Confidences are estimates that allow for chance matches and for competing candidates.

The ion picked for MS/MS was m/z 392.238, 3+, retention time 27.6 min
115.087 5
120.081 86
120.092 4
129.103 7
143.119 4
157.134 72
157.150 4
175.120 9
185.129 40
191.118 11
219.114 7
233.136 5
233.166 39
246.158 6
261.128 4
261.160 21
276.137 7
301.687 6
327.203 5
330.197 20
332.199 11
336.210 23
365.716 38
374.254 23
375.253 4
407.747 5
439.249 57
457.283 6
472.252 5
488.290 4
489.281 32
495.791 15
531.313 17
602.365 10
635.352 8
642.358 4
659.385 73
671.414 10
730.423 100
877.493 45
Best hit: LALFAGIDKAR 99%
Chemical formula: C54H91N15O14 | Monoisotopic mass: 1173.6870 Da | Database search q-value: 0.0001 | Protein: 3-hydroxyacyl-[acyl-carrier-protein] dehydratase FabZ (fabZ, A0A1M6I1C4) | Neutral mass: 1173.692 Da
Annotated peaks: 120.08 [imm. F]; 157.13 [a2]; 175.12 [y1]; 185.13 [b2]; 191.12 [internal FA-CO]; 219.11 [internal FA]; 233.17 [internal LF-CO]; 246.16 [y2]; 261.16 [internal LF]; 276.14 [internal FAG]; 301.69 [y5^2]; 330.20 [y6^2]; 332.20 [internal ALF]; 365.72 [y7^2]; 374.25 [y3]; 439.25 [y8^2]; 472.25 [y4-NH3]; 489.28 [y4]; 495.79 [y9^2]; 531.31 [y10^2]; 602.37 [y5]; 642.36 [y6-NH3]; 659.39 [y6]; 730.42 [y7]; 877.49 [y8]

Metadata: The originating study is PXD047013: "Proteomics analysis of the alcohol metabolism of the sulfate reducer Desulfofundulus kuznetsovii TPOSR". Sample organism: Desulfofundulus sp. TPOSR. Conditions of this sample: strain: TPOSR (DSM 110707); genome: GCF_011393055.1; material: cells; treatment: lactate (20 mM) as electron donor; time: mid-exponential phase. Peptides were produced with trypsin as the protease. The instrument was Orbitrap Exploris 480, and the fragmentation method was HCD.